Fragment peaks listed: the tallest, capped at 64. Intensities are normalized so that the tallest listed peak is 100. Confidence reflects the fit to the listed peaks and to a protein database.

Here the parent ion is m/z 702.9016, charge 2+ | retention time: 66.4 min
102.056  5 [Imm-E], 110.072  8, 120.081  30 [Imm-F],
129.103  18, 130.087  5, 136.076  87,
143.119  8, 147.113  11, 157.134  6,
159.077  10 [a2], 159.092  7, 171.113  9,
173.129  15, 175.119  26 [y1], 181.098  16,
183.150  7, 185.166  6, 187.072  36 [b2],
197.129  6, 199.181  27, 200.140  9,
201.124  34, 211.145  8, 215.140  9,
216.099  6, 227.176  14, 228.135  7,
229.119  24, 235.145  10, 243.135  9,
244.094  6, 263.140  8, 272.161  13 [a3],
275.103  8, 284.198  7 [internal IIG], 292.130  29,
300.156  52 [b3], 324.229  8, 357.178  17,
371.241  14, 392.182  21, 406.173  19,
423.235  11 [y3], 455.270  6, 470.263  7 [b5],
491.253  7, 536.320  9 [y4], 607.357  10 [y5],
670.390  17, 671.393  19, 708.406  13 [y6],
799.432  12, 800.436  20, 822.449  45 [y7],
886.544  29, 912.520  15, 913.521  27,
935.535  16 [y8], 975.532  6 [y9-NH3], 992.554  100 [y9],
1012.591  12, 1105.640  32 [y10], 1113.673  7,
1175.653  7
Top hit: GEIIGINTAIFTR
Confidence: 0.99
Close rivals: n/a
Modifications: none | Monoisotopic mass: 1403.7773 Da | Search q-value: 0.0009

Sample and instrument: Recorded for this sample: material: groundwater filter biomass (0.2 µm); setting: karstic carbonate rock aquifer groundwater; extract: phenol-chloroform protein extract, in-gel tryptic digest. Protein digestion was performed with trypsin. Mass spectrometer: Q Exactive HF. Fragmentation method: HCD.